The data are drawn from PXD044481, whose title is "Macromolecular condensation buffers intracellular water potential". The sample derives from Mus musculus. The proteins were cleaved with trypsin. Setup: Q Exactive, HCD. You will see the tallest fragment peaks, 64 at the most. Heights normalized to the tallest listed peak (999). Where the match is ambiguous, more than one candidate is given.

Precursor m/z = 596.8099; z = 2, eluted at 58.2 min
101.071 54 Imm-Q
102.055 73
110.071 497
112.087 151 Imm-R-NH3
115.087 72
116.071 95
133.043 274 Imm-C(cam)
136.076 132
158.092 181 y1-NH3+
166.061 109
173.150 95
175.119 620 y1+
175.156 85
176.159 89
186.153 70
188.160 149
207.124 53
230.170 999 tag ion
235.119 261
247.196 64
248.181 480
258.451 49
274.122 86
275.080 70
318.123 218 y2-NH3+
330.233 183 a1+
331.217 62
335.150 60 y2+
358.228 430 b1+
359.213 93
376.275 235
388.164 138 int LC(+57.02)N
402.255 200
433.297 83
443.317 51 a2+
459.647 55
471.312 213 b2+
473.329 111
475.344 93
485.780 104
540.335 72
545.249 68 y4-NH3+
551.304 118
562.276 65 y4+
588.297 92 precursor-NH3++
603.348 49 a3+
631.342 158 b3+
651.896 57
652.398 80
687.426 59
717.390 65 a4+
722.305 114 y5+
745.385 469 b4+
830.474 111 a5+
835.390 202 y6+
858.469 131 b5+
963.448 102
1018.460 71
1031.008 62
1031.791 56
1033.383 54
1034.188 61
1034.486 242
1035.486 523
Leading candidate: (+229.16)-QLC(+57.02)NLC(+57.02)R
Probability: 99%
Chemical formula: C45[13C]4H86N15[15N]O14S2
Precursor mass error: -0.2 ppm
Backbone bonds with an ion: 6 of 6
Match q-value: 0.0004
Source protein: Metaxin (Mtx3, D3YTP3)